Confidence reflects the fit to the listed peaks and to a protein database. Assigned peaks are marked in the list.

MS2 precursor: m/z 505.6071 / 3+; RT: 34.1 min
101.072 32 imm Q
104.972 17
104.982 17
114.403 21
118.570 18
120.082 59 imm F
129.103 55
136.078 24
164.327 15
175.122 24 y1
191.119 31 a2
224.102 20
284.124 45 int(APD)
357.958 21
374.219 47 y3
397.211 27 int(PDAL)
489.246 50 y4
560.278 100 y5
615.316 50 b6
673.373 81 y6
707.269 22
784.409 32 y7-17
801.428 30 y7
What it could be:
1) FAPDALVQLADQAR, 99%
Elemental formula: C67H107N19O21 | Calculated mass: 1513.7889 Da | Mass error: +7.0 ppm | Intensity explained: 73% | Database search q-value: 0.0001 | Protein: Glycine--tRNA ligase beta subunit (glyS, A0A8S0VYY1) | Position in protein: 18-31 | Organism: Acididesulfobacillus acetoxydans

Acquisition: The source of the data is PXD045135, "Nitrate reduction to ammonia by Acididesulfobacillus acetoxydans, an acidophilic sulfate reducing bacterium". Species of origin: Acididesulfobacillus acetoxydans. Acididesulfobacillus acetoxydans, an acidophilic sulfate reducer, was grown with nitrate or sulfate as electron acceptor to find enzymes of dissimilatory nitrate reduction to ammonium. Comparative proteomics of four biological replicates per condition was performed. Recorded for this sample: strain: DSM 29876; material: cells; medium: anoxic basal medium with glycerol and yeast extract; time: mid-exponential phase; treatment: sulfate as electron acceptor (20 mM sulfate). Proteins were subjected to digestion with trypsin. The mass spectrometer used was Orbitrap Exploris 480, with HCD as the fragmentation method.